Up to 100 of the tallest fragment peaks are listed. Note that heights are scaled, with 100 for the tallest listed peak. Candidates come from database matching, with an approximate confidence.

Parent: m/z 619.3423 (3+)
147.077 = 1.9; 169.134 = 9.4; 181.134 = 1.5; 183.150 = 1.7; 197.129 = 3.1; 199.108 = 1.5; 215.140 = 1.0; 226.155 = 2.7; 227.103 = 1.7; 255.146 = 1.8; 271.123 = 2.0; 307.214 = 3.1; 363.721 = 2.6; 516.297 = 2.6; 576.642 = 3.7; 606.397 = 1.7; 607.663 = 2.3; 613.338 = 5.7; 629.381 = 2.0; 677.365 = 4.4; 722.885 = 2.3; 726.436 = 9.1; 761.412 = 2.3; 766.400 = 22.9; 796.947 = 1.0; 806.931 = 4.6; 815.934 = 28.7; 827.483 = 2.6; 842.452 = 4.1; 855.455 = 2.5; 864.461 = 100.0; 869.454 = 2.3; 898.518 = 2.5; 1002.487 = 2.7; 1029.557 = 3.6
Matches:
1. KPVSQMRMATPLLMRP [near certain]
Calculated mass: 1854.9994 Da
Cleavages seen: 10 of 15
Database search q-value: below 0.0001
Organism: Mus musculus
Observed mass: 1855.005 Da
Stretches of unproven order: Q5-R7, L13-P16
Annotation: {"169.134": "PV-CO internal", "197.129": "PV internal", "199.108": "TP internal", "226.155": "b2", "255.146": "y2-NH3", "307.214": "b3-H2O", "363.721": "y6^2+", "516.297": "y4", "576.642": "y15^3+", "613.338": "precursor-H2O^3+", "629.381": "y5", "722.885": "y12^2+", "726.436": "y6", "766.400": "y13^2+", "806.931": "y14-H2O^2+", "815.934": "y14^2+", "827.483": "y7", "855.455": "y15-H2O^2+", "864.461": "y15^2+", "898.518": "y8", "1029.557": "y9"}

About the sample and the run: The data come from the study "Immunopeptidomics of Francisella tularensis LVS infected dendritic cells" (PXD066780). The analysis was done without digesting the sample with a protease. Instrument = Q Exactive.